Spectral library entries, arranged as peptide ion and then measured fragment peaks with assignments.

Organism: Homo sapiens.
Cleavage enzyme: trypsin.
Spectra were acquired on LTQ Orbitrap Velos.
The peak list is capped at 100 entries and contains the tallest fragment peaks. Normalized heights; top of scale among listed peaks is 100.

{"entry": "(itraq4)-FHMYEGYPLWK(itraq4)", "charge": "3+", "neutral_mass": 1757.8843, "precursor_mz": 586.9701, "masses": [101.071, 102.055, 104.052, 110.071, 120.081, 130.065, 133.086, 136.076, 145.108, 155.081, 159.091, 163.118, 173.092, 175.119, 183.149, 193.097, 195.159, 201.087, 201.124, 209.157, 211.144, 215.139, 226.118, 228.134, 228.182, 238.118, 241.081, 259.092, 259.139, 260.137, 268.694, 276.166, 280.178, 280.642, 282.691, 291.215, 292.178, 301.198, 312.119, 344.219, 345.191, 348.177, 348.238, 350.134, 352.183, 362.252, 387.700, 388.266, 389.250, 398.750, 402.247, 404.298, 405.227, 426.218, 426.682, 426.729, 428.271, 429.236, 448.233, 455.205, 460.267, 468.762, 476.229, 477.293, 482.760, 487.263, 512.314, 518.293, 522.738, 532.287, 532.644, 532.797, 539.797, 540.048, 544.262, 547.306, 560.276, 574.309, 575.298, 582.335, 589.330, 590.317, 590.383, 591.320, 591.396, 607.298, 631.377, 634.338, 644.375, 660.368, 671.359, 674.363, 687.431, 703.355, 706.367, 723.333, 731.403, 774.393, 860.446, 909.402], "heights": [4, 11, 6, 41, 25, 5, 7, 91, 20, 8, 15, 46, 4, 20, 28, 4, 5, 13, 3, 5, 13, 5, 6, 5, 9, 4, 5, 5, 4, 4, 4, 4, 8, 3, 4, 84, 5, 5, 4, 10, 5, 7, 3, 4, 5, 3, 8, 6, 10, 4, 6, 10, 5, 21, 4, 6, 3, 27, 5, 22, 9, 6, 36, 100, 16, 3, 6, 17, 3, 11, 7, 3, 11, 10, 5, 5, 26, 5, 37, 3, 31, 7, 23, 7, 8, 11, 4, 7, 4, 27, 4, 6, 37, 28, 4, 6, 19, 13, 8, 7], "ann": ["", "imm. E", "imm. M", "imm. H", "imm. F", "", "", "imm. Y", "cleaved tag", "", "imm. W", "", "", "", "internal PL-CO", "", "", "", "", "", "internal PL", "", "", "", "", "", "", "", "", "", "", "", "", "b3++", "", "y1", "b1", "", "", "y4++", "", "", "", "internal YEG", "", "", "", "", "", "", "", "", "", "", "", "", "", "b2", "", "b6++", "y2-NH3", "", "", "y2", "", "", "", "", "", "", "", "", "", "", "", "", "b3", "", "", "", "", "", "y3", "", "", "", "", "", "", "", "", "", "y4", "", "", "b4", "", "", "", "b6"]}
Probability correct: 0.99

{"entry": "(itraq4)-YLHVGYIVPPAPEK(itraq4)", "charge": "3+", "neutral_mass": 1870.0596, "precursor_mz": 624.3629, "masses": [104.053, 110.071, 120.081, 133.043, 136.076, 145.108, 159.092, 161.122, 163.119, 167.082, 175.119, 181.098, 209.104, 218.162, 227.103, 228.183, 266.151, 291.215, 335.720, 349.717, 357.706, 362.252, 388.270, 391.731, 392.214, 402.248, 404.301, 406.257, 411.209, 420.258, 425.242, 429.090, 439.240, 444.264, 444.322, 444.451, 444.514, 448.757, 454.281, 470.778, 481.784, 485.769, 486.270, 501.354, 510.287, 517.313, 526.795, 531.795, 533.311, 540.801, 548.293, 555.799, 558.324, 561.647, 566.329, 567.324, 576.341, 576.839, 577.331, 581.327, 583.327, 585.336, 588.347, 590.335, 591.348, 592.809, 604.658, 619.334, 620.854, 637.010, 647.384, 650.438, 656.353, 664.685, 665.022, 665.365, 671.362, 676.404, 685.403, 698.425, 714.406, 725.384, 728.916, 729.420, 763.528, 779.446, 782.460, 783.425, 784.775, 790.434, 791.420, 801.933, 802.420, 805.455, 823.467, 841.936, 877.471, 894.503, 896.510, 906.481], "heights": [5, 100, 25, 4, 17, 20, 15, 4, 70, 4, 19, 5, 8, 4, 5, 9, 4, 37, 5, 5, 8, 5, 5, 15, 5, 8, 6, 4, 5, 6, 9, 9, 12, 49, 4, 25, 60, 17, 7, 4, 5, 4, 5, 5, 4, 15, 4, 24, 4, 16, 3, 6, 6, 4, 8, 7, 4, 4, 17, 19, 6, 4, 5, 11, 4, 4, 7, 5, 5, 4, 5, 5, 4, 3, 9, 4, 4, 14, 7, 4, 5, 4, 5, 5, 5, 3, 11, 13, 8, 3, 5, 9, 7, 4, 13, 4, 4, 10, 10, 10], "ann": ["", "imm. H", "", "", "imm. Y", "", "", "", "", "", "", "", "", "", "", "", "internal PPA", "y1", "", "", "b5++", "", "", "y6++", "", "y2-H2O", "", "", "", "y2", "", "", "b6++", "", "", "", "", "", "", "", "", "", "", "", "", "y3", "", "", "", "", "", "", "b3", "", "", "", "", "", "", "", "", "", "y4", "", "", "", "", "", "", "", "", "", "", "", "", "", "", "", "y5", "", "b5", "", "", "", "", "", "y6", "", "", "", "", "", "", "", "", "", "b6", "", "", ""]}
Probability correct: 0.99

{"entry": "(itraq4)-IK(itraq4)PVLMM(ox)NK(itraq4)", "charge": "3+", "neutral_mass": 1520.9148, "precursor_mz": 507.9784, "masses": [104.053, 110.071, 136.076, 145.108, 145.116, 163.119, 167.093, 169.134, 175.119, 197.129, 198.060, 217.137, 228.183, 230.200, 236.139, 244.651, 251.702, 258.195, 265.700, 291.216, 301.200, 310.172, 342.171, 348.764, 349.763, 360.212, 362.760, 363.264, 363.761, 365.687, 370.257, 378.248, 386.289, 388.234, 392.264, 395.294, 402.251, 405.260, 405.805, 406.305, 411.735, 416.223, 419.303, 419.805, 420.302, 425.734, 444.221, 444.275, 444.476, 444.518, 458.952, 461.973, 462.312, 469.327, 471.271, 471.825, 480.972, 485.822, 485.980, 486.648, 488.296, 502.398, 505.350, 506.054, 506.305, 524.775, 527.342, 530.392, 533.343, 552.294, 554.417, 563.411, 582.415, 586.264, 600.874, 602.318, 619.337, 626.371, 632.874, 657.417, 676.504, 681.872, 683.336, 686.921, 687.923, 689.912, 698.520, 719.413, 724.511, 726.514, 730.364, 732.422, 743.479, 789.586, 796.416, 811.601, 839.600, 928.544, 992.546, 1230.735], "heights": [12, 26, 6, 33, 8, 24, 4, 10, 5, 6, 3, 5, 13, 5, 3, 5, 8, 5, 21, 36, 16, 3, 5, 5, 78, 6, 6, 11, 100, 8, 4, 3, 5, 11, 5, 11, 4, 42, 3, 37, 3, 3, 5, 6, 70, 4, 10, 12, 53, 22, 6, 4, 5, 5, 3, 6, 5, 13, 5, 49, 78, 4, 5, 18, 16, 6, 7, 28, 5, 25, 4, 5, 6, 5, 20, 3, 60, 7, 5, 14, 3, 6, 20, 4, 20, 4, 10, 4, 3, 38, 5, 24, 5, 3, 8, 6, 29, 14, 3, 4], "ann": ["imm. M", "", "", "cleaved tag", "", "", "", "", "", "", "", "", "", "a1", "", "", "", "b1", "b2++", "y1", "", "y4-CH4SO++", "y4++", "", "", "", "", "", "b4++", "", "", "", "", "y2-NH3", "", "", "", "y2", "", "", "", "", "", "", "b5++", "", "", "", "", "", "", "", "", "internal K(itraq4)PV", "", "", "", "b6++", "", "p-CH4SO+++", "y3-CH4SO", "a2", "", "", "", "", "", "b2", "", "y3", "", "", "internal K(itraq4)PVL", "", "y8-CH4SO++", "", "y4-CH4SO", "", "y8++", "", "", "", "y4", "", "", "", "a4", "", "", "b4", "", "y5-CH4SO", "", "", "y5", "a5", "b5", "y7-CH4SO", "y7", ""]}
Probability correct: 0.99